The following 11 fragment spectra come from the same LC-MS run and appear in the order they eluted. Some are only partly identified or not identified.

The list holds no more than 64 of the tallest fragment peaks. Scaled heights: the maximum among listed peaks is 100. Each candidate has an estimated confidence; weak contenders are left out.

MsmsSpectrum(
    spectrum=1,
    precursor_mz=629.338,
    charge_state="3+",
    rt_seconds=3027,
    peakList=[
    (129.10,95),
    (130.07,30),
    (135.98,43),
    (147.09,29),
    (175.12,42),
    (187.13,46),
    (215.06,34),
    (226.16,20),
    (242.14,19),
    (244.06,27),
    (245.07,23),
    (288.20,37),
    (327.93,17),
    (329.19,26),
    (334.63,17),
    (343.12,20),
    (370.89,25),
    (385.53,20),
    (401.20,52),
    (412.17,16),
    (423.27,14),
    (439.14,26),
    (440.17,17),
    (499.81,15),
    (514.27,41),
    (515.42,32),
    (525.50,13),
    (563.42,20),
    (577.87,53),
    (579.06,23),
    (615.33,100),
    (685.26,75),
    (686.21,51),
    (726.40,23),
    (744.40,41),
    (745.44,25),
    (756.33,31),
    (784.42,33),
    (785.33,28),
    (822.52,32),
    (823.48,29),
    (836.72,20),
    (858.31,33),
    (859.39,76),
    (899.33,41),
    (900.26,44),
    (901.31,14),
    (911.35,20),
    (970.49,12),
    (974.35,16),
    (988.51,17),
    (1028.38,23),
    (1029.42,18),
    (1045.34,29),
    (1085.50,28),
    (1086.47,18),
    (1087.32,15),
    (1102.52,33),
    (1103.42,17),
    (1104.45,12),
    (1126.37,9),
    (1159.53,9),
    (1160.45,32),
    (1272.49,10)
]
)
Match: TLREQGVDENETLLLR
Posterior probability: 99%
Mods: none
Theoretical neutral mass: 1884.9905 Da
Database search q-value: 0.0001
Interpreted peaks:
y1 175.12
a2 187.13
b2 215.06
y2 288.20
a3 or b6 2+ 343.12
y3 401.20
y4 514.27
y5 615.33
b6 685.26
y6-H2O 726.40
y6 744.40
y6 isotope 745.44
b7 784.42
y14 2+ 836.72
y7 858.31
b8 899.33
y8-NH3 970.49
b9 1028.38
b9 isotope 1029.42
y9-NH3 1085.50
y9-NH3 isotope 1086.47
y9 1102.52
y9 isotope 1103.42

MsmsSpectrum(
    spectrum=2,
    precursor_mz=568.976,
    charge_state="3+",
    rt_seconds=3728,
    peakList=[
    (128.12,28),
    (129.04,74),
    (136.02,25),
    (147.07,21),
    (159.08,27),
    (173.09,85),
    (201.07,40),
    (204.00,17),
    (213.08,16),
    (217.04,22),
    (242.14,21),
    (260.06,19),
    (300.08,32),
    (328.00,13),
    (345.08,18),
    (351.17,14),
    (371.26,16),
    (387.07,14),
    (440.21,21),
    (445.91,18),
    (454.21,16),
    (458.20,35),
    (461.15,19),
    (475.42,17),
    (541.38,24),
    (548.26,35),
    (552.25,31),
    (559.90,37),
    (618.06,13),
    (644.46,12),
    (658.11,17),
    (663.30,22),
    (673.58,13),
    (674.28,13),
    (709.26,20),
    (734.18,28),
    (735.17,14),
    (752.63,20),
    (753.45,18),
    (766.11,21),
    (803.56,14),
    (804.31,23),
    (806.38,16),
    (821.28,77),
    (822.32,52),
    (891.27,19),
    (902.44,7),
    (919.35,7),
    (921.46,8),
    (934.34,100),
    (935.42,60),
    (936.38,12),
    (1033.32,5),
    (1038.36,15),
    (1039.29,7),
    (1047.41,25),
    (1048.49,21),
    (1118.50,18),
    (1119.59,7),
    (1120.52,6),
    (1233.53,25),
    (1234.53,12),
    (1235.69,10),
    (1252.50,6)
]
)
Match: VTSAIDAILSADSASRK
Posterior probability: 99%
Mods: none
Theoretical neutral mass: 1703.9054 Da
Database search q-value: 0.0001
Interpreted peaks:
y1-H2O 129.04
y1 147.07
a2 173.09
b2 201.07
a3 260.06
b5-H2O 454.21
y4 461.15
y5 548.26
y11 2+ 559.90
b7 or b14 2+ 658.11
y6 663.30
y13 2+ 673.58
y14 2+ 709.26
y7 734.18
y7 isotope 735.17
y15 2+ 752.63
y16 2+ 803.56
y8-NH3 804.31
y8 821.28
y8 isotope 822.32
y9 934.34
y9 isotope 935.42
y10 1047.41
y10 isotope 1048.49
y11 1118.50
y11 isotope 1119.59
y12 1233.53
y12 isotope 1234.53

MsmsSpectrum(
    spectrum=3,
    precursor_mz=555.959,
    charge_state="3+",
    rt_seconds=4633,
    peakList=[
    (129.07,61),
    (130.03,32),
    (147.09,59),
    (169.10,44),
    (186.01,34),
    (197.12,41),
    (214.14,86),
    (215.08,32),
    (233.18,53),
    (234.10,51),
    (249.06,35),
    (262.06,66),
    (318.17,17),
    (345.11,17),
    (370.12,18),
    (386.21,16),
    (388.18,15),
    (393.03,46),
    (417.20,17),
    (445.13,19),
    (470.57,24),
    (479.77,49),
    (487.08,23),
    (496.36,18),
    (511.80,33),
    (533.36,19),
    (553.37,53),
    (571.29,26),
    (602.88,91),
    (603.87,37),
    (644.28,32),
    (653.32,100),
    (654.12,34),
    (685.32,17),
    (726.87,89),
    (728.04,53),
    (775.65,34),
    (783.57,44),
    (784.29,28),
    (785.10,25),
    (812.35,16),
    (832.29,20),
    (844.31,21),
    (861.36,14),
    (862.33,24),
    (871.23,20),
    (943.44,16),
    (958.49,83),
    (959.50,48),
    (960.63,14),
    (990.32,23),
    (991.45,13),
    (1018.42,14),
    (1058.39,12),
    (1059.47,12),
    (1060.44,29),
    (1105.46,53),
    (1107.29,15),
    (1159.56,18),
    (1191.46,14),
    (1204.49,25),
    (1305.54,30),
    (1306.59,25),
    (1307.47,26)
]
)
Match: VNFTVDQIRSIMDK
Posterior probability: 75%
Competing matches: VNFTVDQIRAIM[Oxidation]DK (25%)
Another sequence also explains some of the peaks.
Interpreted peaks under the best match:
y1-H2O 129.07
y1 147.09
a2 186.01
y3 2+ 197.12
b2 214.14
y2 262.06
y3 393.03
b4-NH3 445.13
y9 2+ 553.37
y10 2+ 602.88
y11 2+ 653.32
y12 2+ 726.87
y13 2+ 784.29
y7 862.33
y8 990.32
y8 isotope 991.45
y9 1105.46
y10 1204.49
y11 1305.54
y11 isotope 1306.59

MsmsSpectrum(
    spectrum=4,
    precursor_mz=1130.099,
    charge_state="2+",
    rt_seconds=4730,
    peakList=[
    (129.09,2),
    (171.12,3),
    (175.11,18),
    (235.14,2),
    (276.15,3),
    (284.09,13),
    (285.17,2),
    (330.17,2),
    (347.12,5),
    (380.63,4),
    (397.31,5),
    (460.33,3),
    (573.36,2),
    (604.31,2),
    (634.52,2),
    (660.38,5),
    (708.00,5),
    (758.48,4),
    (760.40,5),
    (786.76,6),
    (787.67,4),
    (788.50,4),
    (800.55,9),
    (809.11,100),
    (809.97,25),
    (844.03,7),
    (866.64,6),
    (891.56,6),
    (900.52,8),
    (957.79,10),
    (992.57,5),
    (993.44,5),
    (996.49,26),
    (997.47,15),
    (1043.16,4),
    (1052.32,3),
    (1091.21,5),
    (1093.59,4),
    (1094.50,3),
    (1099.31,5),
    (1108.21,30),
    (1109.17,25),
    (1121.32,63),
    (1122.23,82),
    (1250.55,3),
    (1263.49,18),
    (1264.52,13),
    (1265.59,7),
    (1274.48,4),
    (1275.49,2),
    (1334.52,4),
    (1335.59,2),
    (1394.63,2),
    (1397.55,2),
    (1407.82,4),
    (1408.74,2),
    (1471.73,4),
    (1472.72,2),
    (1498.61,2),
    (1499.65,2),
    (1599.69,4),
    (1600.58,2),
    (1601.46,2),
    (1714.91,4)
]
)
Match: GLLLMDTTFRDAHQSLLATR
Posterior probability: 99%
Mods: none
Theoretical neutral mass: 2258.1841 Da
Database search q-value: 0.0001
Interpreted peaks:
b2 171.12
y1 175.11
y2 276.15
b3 284.09
y3-NH3 330.17
y3 347.12
b4 397.31
y4 460.33
y5 573.36
y6 660.38
y12 2+ 708.00
y13 2+ 758.48
y7 788.50
y14 2+ 809.11
y15 2+ 866.64
b9 992.57
y9 996.49
y9 isotope 997.47
y10-H2O 1093.59
precursor-H2O 2+ 1121.32
y11-NH3 1250.55
b11 1263.49
b11 isotope 1264.52
b12 1334.52
b12 isotope 1335.59
y12-NH3 1397.55
b13 1471.73
b13 isotope 1472.72
y15-NH3 1714.91

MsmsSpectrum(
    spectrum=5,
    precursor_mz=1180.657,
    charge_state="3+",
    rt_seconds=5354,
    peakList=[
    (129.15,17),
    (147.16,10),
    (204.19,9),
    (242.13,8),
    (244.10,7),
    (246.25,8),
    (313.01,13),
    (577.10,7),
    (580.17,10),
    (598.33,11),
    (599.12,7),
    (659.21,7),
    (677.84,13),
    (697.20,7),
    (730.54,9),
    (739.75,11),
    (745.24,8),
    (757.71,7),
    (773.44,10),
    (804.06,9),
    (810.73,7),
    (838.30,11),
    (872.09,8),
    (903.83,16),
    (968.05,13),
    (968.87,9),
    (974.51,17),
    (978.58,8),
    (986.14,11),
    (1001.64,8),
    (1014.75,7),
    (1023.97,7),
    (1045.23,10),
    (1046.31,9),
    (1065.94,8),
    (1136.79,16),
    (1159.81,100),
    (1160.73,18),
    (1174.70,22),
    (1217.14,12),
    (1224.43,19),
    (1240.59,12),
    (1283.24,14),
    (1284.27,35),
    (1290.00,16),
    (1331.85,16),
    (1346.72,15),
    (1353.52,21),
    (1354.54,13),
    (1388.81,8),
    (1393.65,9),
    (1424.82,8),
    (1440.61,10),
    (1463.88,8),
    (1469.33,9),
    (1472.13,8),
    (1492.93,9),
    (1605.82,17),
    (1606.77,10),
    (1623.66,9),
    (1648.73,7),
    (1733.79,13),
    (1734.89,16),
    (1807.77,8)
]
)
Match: IGGIGTVPVGRVETGVLKPGM[Oxidation]IVTFAPSNVTTEVK
Posterior probability: 90%
Mods: oxidation on M21
Theoretical neutral mass: 3538.9433 Da
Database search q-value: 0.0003
Interpreted peaks:
y1-H2O 129.15
y1 147.16
y2 246.25
y5 577.10
b7-H2O 580.17
b7 598.33
y6-NH3 659.21
y7-NH3 773.44
y17 2+ 903.83
y18 2+ 968.05
y9 974.51
y29 3+ 1014.75
y10 1045.23
b15 1393.65
y28 2+ 1472.13
b16 1492.93
b17 1605.82
b17 isotope 1606.77
b18 1733.79
b18 isotope 1734.89

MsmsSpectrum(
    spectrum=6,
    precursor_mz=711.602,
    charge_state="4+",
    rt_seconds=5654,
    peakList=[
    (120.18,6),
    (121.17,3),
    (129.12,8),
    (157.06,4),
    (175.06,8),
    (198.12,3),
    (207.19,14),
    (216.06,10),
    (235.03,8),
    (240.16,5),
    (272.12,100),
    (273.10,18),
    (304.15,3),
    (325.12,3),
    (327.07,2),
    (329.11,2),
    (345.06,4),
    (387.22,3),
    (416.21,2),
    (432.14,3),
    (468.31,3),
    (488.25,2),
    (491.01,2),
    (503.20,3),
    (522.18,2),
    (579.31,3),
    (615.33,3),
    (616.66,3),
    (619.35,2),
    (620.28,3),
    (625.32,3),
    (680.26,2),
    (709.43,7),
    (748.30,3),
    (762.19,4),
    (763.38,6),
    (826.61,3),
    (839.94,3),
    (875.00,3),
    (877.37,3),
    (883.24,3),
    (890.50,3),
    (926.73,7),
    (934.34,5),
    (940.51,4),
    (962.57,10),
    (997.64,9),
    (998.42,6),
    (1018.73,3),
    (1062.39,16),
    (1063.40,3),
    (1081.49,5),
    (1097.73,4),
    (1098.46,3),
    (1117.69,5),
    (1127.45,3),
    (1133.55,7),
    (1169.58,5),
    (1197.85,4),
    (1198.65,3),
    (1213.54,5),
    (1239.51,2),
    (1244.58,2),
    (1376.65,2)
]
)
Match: FSSQEAASSFGDDRLLIEKFIDDPR
Posterior probability: 99%
Mods: none
Theoretical neutral mass: 2842.3774 Da
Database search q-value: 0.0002
Interpreted peaks:
y1-H2O 157.06
y1 175.06
a2 207.19
b2 235.03
y2 272.12
b3-H2O 304.15
y3 387.22
b4-H2O 432.14
b5 579.31
y5 615.33
y6 762.19
b9-H2O 877.37
y7 890.50
y17 2+ 1018.73
y18 2+ 1062.39
b11-H2O 1081.49
y19 2+ 1097.73

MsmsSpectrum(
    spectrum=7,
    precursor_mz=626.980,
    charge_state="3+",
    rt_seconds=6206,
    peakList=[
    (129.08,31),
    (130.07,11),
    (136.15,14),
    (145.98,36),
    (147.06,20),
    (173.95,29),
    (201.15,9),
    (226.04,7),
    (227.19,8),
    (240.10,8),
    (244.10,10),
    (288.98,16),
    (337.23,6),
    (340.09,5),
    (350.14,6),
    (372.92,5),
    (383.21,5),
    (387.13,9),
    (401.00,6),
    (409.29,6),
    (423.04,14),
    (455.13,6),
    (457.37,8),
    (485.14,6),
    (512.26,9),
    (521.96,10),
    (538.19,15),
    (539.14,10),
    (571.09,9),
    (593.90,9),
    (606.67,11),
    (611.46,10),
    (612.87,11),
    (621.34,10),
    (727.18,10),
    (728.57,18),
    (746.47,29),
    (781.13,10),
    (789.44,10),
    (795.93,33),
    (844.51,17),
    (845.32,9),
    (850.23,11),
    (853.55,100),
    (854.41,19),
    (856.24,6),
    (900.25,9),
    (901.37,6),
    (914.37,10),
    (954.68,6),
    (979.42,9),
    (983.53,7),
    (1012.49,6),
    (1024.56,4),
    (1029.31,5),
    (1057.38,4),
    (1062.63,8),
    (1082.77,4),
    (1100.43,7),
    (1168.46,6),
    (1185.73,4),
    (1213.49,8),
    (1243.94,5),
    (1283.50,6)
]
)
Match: [Acetyl]-MDVDRLQEALKDFEK
Posterior probability: 99%
Mods: acetylation on the N-terminus
Theoretical neutral mass: 1877.9193 Da
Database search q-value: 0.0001
Interpreted peaks:
y1-H2O 129.08
a1 145.98
y1 147.06
b1 173.95
b2 288.98
b6 2+ 387.13
y3 423.04
b4-H2O 485.14
y4 538.19
y12 2+ 746.47
y13 2+ 795.93
y14-H2O 2+ 844.51
y14 2+ 853.55
b7 900.25
b7 isotope 901.37
y8 979.42
b8 1029.31
b9 1100.43
b10 1213.49

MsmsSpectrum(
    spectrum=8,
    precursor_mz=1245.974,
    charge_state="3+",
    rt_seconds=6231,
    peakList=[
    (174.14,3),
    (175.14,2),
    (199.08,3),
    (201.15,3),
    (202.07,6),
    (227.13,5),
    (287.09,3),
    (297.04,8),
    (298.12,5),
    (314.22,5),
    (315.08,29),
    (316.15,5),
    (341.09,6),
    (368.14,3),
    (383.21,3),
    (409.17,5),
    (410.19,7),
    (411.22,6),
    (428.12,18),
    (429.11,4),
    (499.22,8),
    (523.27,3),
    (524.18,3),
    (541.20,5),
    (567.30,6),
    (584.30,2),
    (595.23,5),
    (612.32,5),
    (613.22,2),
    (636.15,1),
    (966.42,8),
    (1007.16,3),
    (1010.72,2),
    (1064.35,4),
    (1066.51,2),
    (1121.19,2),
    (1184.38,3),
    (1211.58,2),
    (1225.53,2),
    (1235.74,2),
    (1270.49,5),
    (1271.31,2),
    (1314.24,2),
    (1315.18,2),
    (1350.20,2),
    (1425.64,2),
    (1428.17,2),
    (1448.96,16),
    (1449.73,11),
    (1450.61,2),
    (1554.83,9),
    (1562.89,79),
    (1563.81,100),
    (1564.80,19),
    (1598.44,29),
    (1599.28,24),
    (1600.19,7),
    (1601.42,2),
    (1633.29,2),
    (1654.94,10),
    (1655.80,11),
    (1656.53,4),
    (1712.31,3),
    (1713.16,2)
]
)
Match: NSLLLAPMPTASTAQILGNNESIEPYTSNIYTRR
Posterior probability: 90%
Mods: none
Theoretical neutral mass: 3734.8938 Da
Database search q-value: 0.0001
Interpreted peaks:
a2 174.14
b2 202.07
a3 287.09
b3-H2O 297.04
y2-NH3 314.22
b3 315.08
b4-H2O 410.19
b4 428.12
b4 isotope 429.11
b5-H2O 523.27
b5-NH3 524.18
b5 541.20
a6 584.30
b6 612.32
b6 isotope 613.22
y26 3+ 966.42
y26 2+ or b28-H2O 2+ 1448.96
y28 2+ 1562.89
y29 2+ 1598.44
y30 2+ 1654.94

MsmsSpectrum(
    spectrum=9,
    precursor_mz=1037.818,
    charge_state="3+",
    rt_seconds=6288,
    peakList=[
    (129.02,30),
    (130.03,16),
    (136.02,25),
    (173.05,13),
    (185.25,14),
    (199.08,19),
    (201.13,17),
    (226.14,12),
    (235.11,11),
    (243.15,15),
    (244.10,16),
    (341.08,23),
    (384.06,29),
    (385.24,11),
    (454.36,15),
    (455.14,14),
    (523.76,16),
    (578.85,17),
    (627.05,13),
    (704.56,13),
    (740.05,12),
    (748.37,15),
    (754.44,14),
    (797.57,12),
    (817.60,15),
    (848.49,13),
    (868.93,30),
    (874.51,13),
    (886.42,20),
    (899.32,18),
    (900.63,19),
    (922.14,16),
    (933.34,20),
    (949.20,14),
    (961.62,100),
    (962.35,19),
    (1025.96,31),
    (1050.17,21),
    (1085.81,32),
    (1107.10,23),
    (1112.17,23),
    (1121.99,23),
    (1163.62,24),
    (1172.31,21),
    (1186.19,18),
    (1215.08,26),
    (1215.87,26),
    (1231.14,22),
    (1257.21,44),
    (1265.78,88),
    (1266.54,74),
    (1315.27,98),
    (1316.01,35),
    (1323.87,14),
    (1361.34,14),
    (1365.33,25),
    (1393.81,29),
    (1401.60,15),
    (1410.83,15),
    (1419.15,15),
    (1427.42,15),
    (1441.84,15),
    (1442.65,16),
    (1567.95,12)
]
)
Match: DNPGVVTCLDEARHGFETGDFVTFTEVR
Posterior probability: 65%
Interpreted peaks:
b4 384.06
b14 2+ or b21 3+ 754.44
b9 899.32
y26 3+ 961.62
y19 2+ 1107.10
b21-H2O 2+ 1121.99
y20 2+ 1163.62
y21 2+ 1215.08
b23 2+ 1231.14
y22 2+ 1265.78
y23 2+ 1315.27
b26-H2O 2+ 1410.83
y26 2+ 1441.84

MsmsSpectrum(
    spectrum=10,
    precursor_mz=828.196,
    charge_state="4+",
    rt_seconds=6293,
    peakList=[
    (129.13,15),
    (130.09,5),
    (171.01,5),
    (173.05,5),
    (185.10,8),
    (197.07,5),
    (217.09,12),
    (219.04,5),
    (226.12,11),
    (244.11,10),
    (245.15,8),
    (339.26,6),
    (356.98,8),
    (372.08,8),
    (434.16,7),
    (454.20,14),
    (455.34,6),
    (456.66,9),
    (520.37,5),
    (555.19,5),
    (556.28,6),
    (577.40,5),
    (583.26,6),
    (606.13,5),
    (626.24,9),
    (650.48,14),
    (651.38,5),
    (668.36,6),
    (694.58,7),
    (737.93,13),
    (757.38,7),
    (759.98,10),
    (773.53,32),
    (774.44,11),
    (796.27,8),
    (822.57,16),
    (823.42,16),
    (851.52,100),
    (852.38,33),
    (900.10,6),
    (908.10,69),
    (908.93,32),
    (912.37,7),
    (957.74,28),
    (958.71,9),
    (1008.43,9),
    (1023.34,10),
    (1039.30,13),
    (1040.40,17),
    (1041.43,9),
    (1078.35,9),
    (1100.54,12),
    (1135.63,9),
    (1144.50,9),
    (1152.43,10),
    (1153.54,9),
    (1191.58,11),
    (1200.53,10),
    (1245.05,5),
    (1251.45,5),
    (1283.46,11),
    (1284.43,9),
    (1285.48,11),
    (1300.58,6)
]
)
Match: MLPQLDTIQAGDLVIGVASSGVHSNGFSLVRK
Posterior probability: 99%
Mods: none
Theoretical neutral mass: 3308.7551 Da
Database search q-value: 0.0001
Interpreted peaks:
y1-H2O 129.13
a2 217.09
b5 583.26
y13 2+ 694.58
y14 2+ 737.93
y15 2+ 773.53
y17 2+ 851.52
y18 2+ 908.10
b8 912.37
y19 2+ 957.74
b9 1040.40
b9 isotope 1041.43
y22 2+ 1100.54
y23 2+ 1135.63
y10 1144.50
b23 2+ 1152.43
b12 1283.46
b12 isotope 1284.43
y12 1300.58

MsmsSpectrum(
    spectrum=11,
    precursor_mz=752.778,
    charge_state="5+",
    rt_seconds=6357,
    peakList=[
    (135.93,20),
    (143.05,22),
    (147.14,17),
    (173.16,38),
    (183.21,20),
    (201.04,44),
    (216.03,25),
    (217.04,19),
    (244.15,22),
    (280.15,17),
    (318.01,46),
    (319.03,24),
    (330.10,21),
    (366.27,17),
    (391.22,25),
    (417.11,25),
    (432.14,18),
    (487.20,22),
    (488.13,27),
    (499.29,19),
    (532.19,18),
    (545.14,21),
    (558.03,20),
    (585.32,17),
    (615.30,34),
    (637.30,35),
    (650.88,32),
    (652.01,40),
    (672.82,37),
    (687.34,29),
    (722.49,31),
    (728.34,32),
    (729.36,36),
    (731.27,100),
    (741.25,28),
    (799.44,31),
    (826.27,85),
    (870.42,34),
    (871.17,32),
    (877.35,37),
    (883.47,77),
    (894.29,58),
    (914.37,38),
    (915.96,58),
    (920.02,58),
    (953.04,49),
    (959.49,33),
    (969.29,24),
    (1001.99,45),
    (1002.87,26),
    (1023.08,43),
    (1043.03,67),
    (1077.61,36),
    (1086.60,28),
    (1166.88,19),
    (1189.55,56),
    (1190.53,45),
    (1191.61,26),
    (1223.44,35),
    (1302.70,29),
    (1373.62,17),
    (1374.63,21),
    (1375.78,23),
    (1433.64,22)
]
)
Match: LSDDVDLEQVANETHGHVGADLAALCSEAALQAIRK
Posterior probability: 99%
Mods: none
Theoretical neutral mass: 3758.8534 Da
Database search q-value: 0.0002
Interpreted peaks:
y1 147.14
a2 173.16
b2 201.04
y4 2+ 244.15
y4 487.20
y5 615.30
y12 2+ 652.01
y13 2+ 687.34
y6 728.34
y7 799.44
y8 870.42
y27 3+ 915.96
y31 3+ 1077.61
y10 1086.60
y23 2+ 1166.88
y11 1189.55
y11 isotope 1190.53
y12 1302.70
y13 1373.62

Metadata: The sample was obtained from Xenopus laevis. Conditions of this sample: material: egg extract; extract: biotinylated H3.3 N-terminal tail peptide pull-down, streptavidin beads. Protein digestion was performed with trypsin. Mass spectrometer: Orbitrap Fusion. Fragmentation method: HCD. Fragments were measured at unit resolution, so match them within 0.5 m/z.